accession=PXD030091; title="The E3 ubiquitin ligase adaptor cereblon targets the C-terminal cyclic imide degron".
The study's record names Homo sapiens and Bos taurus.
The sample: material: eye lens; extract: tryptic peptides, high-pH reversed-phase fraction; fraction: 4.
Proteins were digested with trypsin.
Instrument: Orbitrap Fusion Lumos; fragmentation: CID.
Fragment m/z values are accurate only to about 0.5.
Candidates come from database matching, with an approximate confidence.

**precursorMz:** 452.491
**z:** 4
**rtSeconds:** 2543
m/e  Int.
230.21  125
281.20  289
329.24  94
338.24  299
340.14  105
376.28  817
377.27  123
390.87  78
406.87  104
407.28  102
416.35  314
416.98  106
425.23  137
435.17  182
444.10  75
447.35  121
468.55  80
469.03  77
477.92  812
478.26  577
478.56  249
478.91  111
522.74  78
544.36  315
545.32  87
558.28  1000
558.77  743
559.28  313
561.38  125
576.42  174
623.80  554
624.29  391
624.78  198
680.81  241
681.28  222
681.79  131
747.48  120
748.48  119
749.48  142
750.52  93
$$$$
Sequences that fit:
1. [TMT6plex]-RYHDWGAMNAK[TMT6plex]	fairly high, 95%
Mods: a TMT 6/10/11-plex tag on the N-terminus and a TMT 6/10/11-plex tag on K11 | Calculated monoisotopic mass: 1805.9401 Da | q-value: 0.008 | Species: Bos taurus | Stretches of unproven order: R1-G6
Peak labels: b7²⁺ 558.28, y1 376.28, b10³⁺ 477.92, b8²⁺ 623.80, b8³⁺ 416.35, y3²⁺ 281.20, b9²⁺ 680.81, y3 or y8²⁺ 561.38, y1 iso1 377.27, y2 447.35, b6²⁺ 522.74